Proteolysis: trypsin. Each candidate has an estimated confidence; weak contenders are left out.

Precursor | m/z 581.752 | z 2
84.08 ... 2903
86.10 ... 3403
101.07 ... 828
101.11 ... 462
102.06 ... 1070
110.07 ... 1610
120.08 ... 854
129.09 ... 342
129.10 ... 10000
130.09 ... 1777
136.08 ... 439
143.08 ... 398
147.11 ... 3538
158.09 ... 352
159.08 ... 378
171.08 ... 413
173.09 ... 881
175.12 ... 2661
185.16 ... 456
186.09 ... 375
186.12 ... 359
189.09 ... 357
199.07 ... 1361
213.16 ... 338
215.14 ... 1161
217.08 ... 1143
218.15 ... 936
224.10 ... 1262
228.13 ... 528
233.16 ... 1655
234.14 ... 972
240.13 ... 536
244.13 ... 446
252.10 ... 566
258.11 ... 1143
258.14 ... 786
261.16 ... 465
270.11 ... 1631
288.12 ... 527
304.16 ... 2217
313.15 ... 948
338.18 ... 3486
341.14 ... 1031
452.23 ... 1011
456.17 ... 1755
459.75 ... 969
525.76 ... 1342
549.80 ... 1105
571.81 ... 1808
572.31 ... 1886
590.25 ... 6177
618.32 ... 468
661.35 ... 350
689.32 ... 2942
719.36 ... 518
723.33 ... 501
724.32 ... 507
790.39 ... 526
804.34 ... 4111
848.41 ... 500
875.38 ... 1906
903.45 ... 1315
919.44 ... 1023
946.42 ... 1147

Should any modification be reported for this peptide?
No, there is none to report.

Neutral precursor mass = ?
Neutral mass = 2 × (m/z − 1.00728) = 1161.489 Da.

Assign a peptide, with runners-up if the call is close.
1. ESAADVGNDER [secure, 99%]

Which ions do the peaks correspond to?
y1+ 175.12; y2+ 304.16; y5+ 590.25; y6+ 689.32; y7+ 804.34; y8+ 875.38; y9+ 946.42; b2+ 217.08; b3+ 288.12; y1-NH3+ 158.09; b2-H2O+ 199.07; b3-H2O+ 270.11; b4-H2O+ 341.14; b5-H2O+ 456.17; a1+ 102.06; a2+ 189.09; int AAD 258.11

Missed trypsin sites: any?
No, none.

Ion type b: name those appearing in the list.
b2 and b3.

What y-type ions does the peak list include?
y1, y2, y5, y6, y7, y8 and y9.